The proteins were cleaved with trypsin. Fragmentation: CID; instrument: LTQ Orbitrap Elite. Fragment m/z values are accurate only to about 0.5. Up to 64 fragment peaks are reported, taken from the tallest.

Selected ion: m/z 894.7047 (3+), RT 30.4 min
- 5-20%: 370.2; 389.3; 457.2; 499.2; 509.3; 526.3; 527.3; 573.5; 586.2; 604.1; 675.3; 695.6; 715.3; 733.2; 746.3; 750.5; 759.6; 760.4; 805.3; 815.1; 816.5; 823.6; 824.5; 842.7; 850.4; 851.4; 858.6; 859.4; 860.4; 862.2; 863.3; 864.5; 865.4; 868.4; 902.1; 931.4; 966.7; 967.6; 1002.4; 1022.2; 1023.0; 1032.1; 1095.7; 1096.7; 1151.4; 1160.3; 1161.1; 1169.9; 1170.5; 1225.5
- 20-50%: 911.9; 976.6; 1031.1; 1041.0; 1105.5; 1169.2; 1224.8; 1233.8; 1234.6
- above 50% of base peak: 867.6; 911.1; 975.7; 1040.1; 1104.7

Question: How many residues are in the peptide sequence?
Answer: Peptide length = 23 residues.

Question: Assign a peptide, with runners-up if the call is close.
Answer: SEEEEEESSEEQEEAGQGYHTIR
Confidence: 99%

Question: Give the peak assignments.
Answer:
389.3 y3
526.3 y4
746.3 y6
931.4 y8
1002.4 y9
759.6 y13^2
867.6 y15^2
911.1 y16^2
975.7 y17^2
1040.1 y18^2
1104.7 y19^2
1169.2 y20^2
1233.8 y21^2
604.1 b5
733.2 b6
862.2 b7
509.3 y4-NH3
750.5 y13-H2O^2
815.1 y14-H2O^2
858.6 y15-H2O^2
902.1 y16-H2O^2
1031.1 y18-H2O^2
1095.7 y19-H2O^2
457.2 b4-H2O
586.2 b5-H2O
715.3 b6-H2O
863.3 b7+i